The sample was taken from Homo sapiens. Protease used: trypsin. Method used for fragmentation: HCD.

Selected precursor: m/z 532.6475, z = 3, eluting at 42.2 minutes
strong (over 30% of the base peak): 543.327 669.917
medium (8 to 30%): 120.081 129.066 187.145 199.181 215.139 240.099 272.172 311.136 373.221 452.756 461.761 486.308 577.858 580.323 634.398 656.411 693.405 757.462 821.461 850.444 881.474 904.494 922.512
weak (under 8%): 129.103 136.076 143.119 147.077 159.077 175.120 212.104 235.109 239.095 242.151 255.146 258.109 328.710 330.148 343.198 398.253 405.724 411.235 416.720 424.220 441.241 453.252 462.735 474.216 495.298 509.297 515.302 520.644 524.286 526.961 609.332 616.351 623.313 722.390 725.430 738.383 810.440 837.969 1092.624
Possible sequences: {"EQALRIQTLGITPR": 0.99}
Modified residues: none; Calculated mass: 1594.9155 Da; Precursor error: +3.2 ppm; Share of listed intensity explained: 67%; Species: Homo sapiens; Order not shown by the fragments: E1-Q2, R5-Q7
Explained peaks: [(175.120, "y1"), (272.172, "y2"), (373.221, "y3"), (486.308, "y4"), (543.327, "y5"), (656.411, "y6"), (328.710, "y6++"), (757.462, "y7"), (577.858, "y10++"), (634.398, "y11++"), (669.917, "y12++"), (258.109, "b2"), (255.146, "y2-NH3"), (725.430, "y13-NH3++"), (240.099, "b2-H2O"), (311.136, "b3-H2O"), (424.220, "b4-H2O"), (580.323, "b5-H2O"), (693.405, "b6-H2O"), (821.461, "b7-H2O"), (411.235, "b7-H2O++"), (922.512, "b8-H2O"), (461.761, "b8-H2O++"), (1092.624, "b10-H2O"), (187.145, "internal TL-CO"), (215.139, "internal TL"), (242.151, "internal IQ"), (343.198, "internal IQT"), (398.253, "internal RIQ")]